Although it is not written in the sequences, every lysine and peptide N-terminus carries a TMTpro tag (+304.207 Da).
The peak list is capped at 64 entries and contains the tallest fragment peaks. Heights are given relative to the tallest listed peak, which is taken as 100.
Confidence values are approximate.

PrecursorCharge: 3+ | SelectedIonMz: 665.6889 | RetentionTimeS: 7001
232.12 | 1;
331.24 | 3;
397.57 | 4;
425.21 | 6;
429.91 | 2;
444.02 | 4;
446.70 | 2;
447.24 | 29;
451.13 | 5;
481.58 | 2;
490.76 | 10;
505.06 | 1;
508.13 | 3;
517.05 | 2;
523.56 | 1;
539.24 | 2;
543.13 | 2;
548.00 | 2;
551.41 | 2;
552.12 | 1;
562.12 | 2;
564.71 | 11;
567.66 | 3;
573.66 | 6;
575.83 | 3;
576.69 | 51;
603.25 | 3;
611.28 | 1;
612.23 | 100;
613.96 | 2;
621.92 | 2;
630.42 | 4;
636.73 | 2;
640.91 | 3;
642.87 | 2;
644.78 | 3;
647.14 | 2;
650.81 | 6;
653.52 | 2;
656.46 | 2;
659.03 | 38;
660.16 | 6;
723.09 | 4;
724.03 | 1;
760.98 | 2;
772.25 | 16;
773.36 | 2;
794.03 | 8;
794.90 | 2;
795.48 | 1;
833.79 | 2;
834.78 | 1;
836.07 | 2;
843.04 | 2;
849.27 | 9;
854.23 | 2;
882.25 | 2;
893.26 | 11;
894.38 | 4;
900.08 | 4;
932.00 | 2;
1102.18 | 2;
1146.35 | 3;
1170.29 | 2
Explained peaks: b6^2+ = 447.24 | b7^2+ = 490.76 | y10^2+ = 508.13 | b8-H2O^2+ = 539.24 | b9-H2O^2+ = 567.66 | b9^2+ = 576.69 | b10-H2O^2+ = 603.25 | b10^2+ = 612.23 | y13^2+ = 636.73 | y6 = 659.03 | y6 13C = 660.16 | b4 = 723.09 | b4 13C = 724.03 | y7 = 772.25 | y7 13C = 773.36 | b5 = 794.03 | b5 13C = 794.90 | b6 = 893.26 | b6 13C = 894.38 | y9 = 900.08
Peptide: TVAFAVSDGALPSNEGR, firm, 99%
Mods: only the fixed ones; Theoretical neutral mass: 1994.0394 Da; Error: +2.8 ppm; Bond coverage: 8 of 16; Order taken from the database: T1-F4, P12-R17

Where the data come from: Organism(s): Bacillus phage SPO1. Sample details: material: phage-infected cell lysate; extract: soluble protein after heat treatment (PISA); multiplexed conditions: buffer control, 3′3′-cGAMP 200 µM, 3′3′-cGG 200 µM; heat gradient 48–58 °C. Protease used: trypsin. Spectra from Orbitrap Eclipse, fragmentation method CID. The fragment scans are low resolution (about ±0.5 m/z).